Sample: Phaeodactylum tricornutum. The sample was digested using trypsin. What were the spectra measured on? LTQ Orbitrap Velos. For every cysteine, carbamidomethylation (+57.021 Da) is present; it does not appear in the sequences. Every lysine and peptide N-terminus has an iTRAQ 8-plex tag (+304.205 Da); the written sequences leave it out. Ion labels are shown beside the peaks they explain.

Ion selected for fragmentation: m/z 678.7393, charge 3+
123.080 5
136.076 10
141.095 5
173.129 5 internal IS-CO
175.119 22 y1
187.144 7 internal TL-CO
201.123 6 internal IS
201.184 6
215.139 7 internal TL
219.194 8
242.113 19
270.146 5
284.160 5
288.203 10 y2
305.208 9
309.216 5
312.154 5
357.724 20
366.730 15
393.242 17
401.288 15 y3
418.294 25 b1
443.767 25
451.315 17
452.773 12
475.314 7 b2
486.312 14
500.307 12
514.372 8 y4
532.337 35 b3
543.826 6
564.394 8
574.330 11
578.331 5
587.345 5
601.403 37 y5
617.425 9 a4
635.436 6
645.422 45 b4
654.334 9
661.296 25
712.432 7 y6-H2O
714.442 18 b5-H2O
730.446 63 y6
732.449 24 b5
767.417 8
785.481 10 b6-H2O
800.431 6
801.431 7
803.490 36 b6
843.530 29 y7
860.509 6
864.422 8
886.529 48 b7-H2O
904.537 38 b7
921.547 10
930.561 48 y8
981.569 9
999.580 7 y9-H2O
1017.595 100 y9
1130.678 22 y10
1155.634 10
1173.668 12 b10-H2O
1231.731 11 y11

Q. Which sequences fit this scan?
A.
- LGGISATLSSLESLLIR, probability 0.99

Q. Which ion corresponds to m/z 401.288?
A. m/z: 401.288 | Ion: y3 | Description: the last 3 residues (LIR), charge 1+

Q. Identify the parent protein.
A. Uncharacterized protein (PHATRDRAFT_19762, B7FX59), residues 192 to 208.